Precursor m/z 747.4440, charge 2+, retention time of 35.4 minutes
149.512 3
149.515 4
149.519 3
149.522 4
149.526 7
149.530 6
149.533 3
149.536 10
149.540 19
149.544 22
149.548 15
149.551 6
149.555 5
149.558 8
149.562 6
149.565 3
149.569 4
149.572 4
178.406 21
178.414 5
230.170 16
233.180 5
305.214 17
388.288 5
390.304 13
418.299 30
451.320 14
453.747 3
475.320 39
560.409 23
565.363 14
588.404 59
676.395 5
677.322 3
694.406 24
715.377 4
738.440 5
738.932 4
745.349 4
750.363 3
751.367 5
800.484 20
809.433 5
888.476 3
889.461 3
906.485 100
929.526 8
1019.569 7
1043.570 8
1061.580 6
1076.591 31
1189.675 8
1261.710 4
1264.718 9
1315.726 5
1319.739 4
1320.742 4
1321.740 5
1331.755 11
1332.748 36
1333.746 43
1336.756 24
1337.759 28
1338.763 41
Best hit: (+304.21)-LGLPDENK(+304.21)
Assignment confidence: 99%
Close rivals: none
PTMs: a TMTpro tag on the N-terminus and a TMTpro tag on K8; Molecular formula: C54[13C]14H114N12[15N]4O20; Precursor error: -0.8 ppm; Intensity explained: 50%; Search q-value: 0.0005; Protein: Chloride channel CLIC-like protein 1 (CLCC1, Q96S66); Protein positions: 111-118; Protein's organism: Homo sapiens; Order taken from the database: none
Peak labels:
| m/z | ion |
|---|---|
| 305.214 | tag ion |
| 390.304 | a1 |
| 418.299 | b1 |
| 451.320 | y1 |
| 453.747 | y5++ |
| 475.320 | b2 |
| 560.409 | a3 |
| 565.363 | y2 |
| 588.404 | b3 |
| 676.395 | y3-H2O |
| 694.406 | y3 |
| 738.440 | p-H2O++ |
| 738.932 | p-NH3++ |
| 800.484 | b5 |
| 809.433 | y4 |
| 888.476 | y5-H2O |
| 889.461 | y5-NH3 |
| 906.485 | y5 |
| 929.526 | b6 |
| 1019.569 | y6 |
| 1043.570 | b7 |
| 1076.591 | y7 |

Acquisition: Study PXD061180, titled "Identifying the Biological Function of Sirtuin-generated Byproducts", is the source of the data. Sample species: Homo sapiens. Sample conditions: strain: HCT116; material: cell lysate; extract: soluble fraction after 48-58 °C heat gradient; multiplexed treatments: water control, O-acetyl-ADP-ribose, ADP-ribose, nicotinamide, NAD, AMP (1 mM each). The sample was digested using trypsin. Which instrument and fragmentation? Orbitrap Fusion Lumos and HCD.